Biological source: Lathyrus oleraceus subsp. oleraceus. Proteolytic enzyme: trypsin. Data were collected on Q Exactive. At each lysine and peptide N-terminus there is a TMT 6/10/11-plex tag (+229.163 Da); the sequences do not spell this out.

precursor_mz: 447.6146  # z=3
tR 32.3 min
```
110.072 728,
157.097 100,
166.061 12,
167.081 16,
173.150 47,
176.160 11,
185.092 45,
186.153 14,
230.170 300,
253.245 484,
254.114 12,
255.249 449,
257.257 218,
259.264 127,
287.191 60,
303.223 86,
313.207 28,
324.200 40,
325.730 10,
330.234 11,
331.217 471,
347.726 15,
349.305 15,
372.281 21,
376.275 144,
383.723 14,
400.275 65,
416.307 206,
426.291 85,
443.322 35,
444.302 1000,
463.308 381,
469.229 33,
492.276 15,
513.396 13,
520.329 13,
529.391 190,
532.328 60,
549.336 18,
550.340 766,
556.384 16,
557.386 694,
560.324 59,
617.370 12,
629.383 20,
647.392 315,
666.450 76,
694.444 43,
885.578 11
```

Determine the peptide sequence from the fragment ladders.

The precursor ion at m/z 447.6146 carries charge 3+, so its neutral mass is 1339.822 Da.

The y ions, taken from the C-terminus, build up from water plus a proton (19.018):
y1 376.275: +357.257 = K(+229.16)
y2 463.308: +87.033 = S
y3 550.340: +87.032 = S
y4 647.392: +97.052 = P
From the last y ion to the whole peptide (MH+): 693.44 = a gap that this step does not resolve

Take a proton (1.007) as the start and read the b series from the N-terminus:
b1 331.217: +330.210 = T with the terminal +229.16
b2 444.302: +113.085 = L/I
b3 557.386: +113.084 = L/I
b4 694.444: +137.058 = H

Matched to TLLHPSSK, 1339.823 Da calc. The steps do not tell L from I, so the letters chosen there are not shown by the ladders.

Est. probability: 99%
Assigned peaks: 444.30 (b2+), 550.34 (y3+), 110.07 (Imm-H), 557.39 (b3+), 331.22 (b1+), 463.31 (y2+), 647.39 (y4+), 230.17 (intact tag), 416.31 (a2+), 529.39 (a3+), 376.28 (y1+), 157.10 (int. PS-CO), 303.22 (a1+), 426.29 (b2-H2O+), 666.45 (a4+), 532.33 (y3-H2O+), 185.09 (int. PS), 694.44 (b4+), 324.20 (y4++), 629.38 (y4-H2O+), 167.08 (int. PS-H2O), 347.73 (b4++), 383.72 (y5-H2O++)